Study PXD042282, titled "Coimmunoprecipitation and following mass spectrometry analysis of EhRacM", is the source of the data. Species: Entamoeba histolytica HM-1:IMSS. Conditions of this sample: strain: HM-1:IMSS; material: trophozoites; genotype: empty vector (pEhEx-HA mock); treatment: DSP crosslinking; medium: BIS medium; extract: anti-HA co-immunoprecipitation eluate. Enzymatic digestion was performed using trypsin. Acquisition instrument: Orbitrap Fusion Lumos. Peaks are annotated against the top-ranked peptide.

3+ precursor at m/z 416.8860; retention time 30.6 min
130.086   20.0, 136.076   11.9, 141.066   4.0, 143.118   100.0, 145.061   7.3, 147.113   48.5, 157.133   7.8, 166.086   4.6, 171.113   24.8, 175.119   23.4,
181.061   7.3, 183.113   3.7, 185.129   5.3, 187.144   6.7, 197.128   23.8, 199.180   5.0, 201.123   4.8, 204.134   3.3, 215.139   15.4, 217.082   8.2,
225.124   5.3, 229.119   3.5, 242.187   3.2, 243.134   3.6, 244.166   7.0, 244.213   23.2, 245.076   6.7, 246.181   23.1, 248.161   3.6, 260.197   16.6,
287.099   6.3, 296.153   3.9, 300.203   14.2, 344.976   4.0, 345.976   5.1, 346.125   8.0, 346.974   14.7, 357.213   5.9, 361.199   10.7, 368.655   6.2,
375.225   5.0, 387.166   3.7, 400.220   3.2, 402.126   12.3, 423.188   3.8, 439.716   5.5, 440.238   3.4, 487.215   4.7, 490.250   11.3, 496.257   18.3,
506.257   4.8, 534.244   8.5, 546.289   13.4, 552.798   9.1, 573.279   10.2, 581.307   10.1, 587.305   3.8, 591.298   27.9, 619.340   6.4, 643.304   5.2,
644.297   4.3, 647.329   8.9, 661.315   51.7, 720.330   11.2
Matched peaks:
m/z 147.113: y1 +K
m/z 248.161: y2 +T
m/z 439.716: y7^2+
m/z 496.257: y8^2+ +L
m/z 552.798: y9^2+ +L
m/z 581.307: y10^2+ +G
m/z 145.061: b2 +SG
m/z 130.086: y1-NH3
Ranked matches:
1. SGLLERDETTK (99%)
Modified residues: none
Calculated monoisotopic mass: 1247.6357 Da
Explained intensity: 16%
Cleavages seen: 6 of 10
Source protein: EF-hand calcium-binding domain containing protein (EHI_148810, B1N2G5)
Residues: 261-271
Protein's organism: Entamoeba histolytica
Precursor neutral mass: 1247.636 Da